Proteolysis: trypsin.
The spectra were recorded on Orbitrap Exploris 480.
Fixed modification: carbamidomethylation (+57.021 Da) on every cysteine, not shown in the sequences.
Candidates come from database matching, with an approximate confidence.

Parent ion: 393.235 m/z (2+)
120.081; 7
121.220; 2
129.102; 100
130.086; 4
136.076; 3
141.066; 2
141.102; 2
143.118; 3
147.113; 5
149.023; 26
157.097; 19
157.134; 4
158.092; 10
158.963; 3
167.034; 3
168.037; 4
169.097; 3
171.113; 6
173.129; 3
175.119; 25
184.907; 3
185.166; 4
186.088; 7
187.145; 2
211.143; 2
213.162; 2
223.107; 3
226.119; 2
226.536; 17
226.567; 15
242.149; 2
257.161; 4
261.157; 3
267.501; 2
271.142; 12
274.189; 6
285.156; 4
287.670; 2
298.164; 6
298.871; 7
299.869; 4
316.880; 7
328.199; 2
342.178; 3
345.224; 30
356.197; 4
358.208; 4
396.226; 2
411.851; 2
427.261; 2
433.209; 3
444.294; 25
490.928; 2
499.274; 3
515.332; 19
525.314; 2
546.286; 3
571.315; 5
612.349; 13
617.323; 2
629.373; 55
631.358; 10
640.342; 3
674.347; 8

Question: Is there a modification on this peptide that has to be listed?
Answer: Nope.

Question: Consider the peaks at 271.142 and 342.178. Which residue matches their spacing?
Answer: gap=71.036; residue=alanine (A); residue mass=71.037

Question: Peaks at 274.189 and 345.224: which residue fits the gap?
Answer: The observed gap, 71.035, agrees with the residue mass of alanine (A), 71.037.

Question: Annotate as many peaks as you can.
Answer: 129.10 a2, 143.12 int AV-CO, 157.10 b2, 158.09 y1-NH3, 171.11 int AV, 175.12 y1, 186.09 int NA, 242.15 int AVA, 257.16 y2-NH3, 271.14 b3, 274.19 y2, 285.16 int VNA, 328.20 y3-NH3, 342.18 b4, 345.22 y3, 427.26 y4-NH3, 444.29 y4, 515.33 y5, 612.35 y6-NH3, 629.37 y6

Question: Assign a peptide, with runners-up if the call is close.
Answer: GVNAVAVR (prob. 0.99)

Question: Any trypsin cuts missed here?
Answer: Missed cleavages: none.

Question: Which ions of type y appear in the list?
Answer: y1, y2, y3, y4, y5 and y6.

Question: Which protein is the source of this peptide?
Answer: Mitochondrial carrier (DAEQUDRAFT_704423, A0A165T0X0, Daedalea quercina), residues 167 to 174 (other genes whose proteins hold it: 1).

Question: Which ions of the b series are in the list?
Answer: b2, b3 and b4.